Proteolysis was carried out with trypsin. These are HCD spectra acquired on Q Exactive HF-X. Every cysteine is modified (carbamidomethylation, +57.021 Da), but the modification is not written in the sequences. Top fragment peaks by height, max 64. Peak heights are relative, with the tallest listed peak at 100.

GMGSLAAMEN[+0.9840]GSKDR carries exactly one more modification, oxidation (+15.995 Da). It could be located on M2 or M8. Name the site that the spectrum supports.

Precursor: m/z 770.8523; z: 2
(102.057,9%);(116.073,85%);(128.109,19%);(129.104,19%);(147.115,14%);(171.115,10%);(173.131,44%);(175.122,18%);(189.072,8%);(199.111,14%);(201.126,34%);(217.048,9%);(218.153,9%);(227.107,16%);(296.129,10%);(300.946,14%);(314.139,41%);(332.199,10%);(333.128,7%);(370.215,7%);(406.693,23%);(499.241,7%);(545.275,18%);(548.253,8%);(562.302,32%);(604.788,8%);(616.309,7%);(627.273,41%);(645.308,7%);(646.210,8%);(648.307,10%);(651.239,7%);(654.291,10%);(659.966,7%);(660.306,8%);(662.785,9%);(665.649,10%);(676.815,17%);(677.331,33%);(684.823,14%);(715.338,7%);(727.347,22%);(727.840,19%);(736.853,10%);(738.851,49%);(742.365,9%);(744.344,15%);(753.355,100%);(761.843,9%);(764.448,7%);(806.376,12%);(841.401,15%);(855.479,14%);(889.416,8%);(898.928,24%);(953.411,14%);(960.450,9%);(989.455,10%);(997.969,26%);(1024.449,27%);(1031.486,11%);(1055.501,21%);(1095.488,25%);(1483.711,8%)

Judged by y(13)(2+) at 676.815, y(9) at 1024.449 and y(10) at 1095.488, the fit is to M8 and not to M2. The modification is on M8: GMGSLAAM[+15.9949]EN[+0.9840]GSKDR.

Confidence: 99%
Ion assignments: 102.057 = Imm-E | 175.122 = y(1) | 189.072 = b(2) | 333.128 = b(4) | 499.241 = b(6)-H2O | 545.275 = y(5)-NH3 | 548.253 = y(10)(2+) | 562.302 = y(5) | 604.788 = y(11)(2+) | 616.309 = y(12)-CH4SO(2+) | 648.307 = y(12)(2+) | 660.306 = y(6)-NH3 | 676.815 = y(13)(2+) | 677.331 = y(6) | 738.851 = precursor-CH4SO(2+) | 761.843 = precursor-H2O(2+) | 806.376 = y(7) | 889.416 = y(8)-CH4SO | 953.411 = y(8) | 960.450 = y(9)-CH4SO | 1024.449 = y(9) | 1031.486 = y(10)-CH4SO | 1095.488 = y(10)